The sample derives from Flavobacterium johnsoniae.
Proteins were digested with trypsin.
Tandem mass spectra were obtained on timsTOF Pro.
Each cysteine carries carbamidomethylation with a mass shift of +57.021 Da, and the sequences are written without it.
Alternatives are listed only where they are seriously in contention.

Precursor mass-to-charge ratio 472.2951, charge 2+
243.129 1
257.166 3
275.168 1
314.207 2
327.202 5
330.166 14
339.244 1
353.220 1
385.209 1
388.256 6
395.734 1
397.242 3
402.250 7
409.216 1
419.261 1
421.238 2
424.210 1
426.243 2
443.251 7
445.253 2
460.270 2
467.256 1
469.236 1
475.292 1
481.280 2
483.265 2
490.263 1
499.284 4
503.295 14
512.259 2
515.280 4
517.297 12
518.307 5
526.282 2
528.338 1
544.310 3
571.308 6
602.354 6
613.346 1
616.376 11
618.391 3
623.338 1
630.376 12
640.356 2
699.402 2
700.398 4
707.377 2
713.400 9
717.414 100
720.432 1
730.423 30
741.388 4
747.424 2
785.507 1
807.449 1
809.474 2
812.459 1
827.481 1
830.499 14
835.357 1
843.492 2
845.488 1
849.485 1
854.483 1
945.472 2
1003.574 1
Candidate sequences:
1. LISIELQK (very high)
Modifications: none
Elemental formula: C43H78N10O13
Calculated monoisotopic mass: 942.5750 Da
Error: +0.7 ppm
Share of listed intensity explained: 51%
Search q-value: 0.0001
Precursor neutral mass: 942.576 Da
Residues the ladder does not order: Q7-K8
Fragment annotation: y2 (275.168), b3 (314.207), internal SIE (330.166), y3 (388.256), internal ISIE (443.251), y4-H2O (499.284), y4 (517.297), y5-NH3 (613.346), y5 (630.376), y6-H2O (699.402), y6-NH3 (700.398), y6 (717.414), y7 (830.499)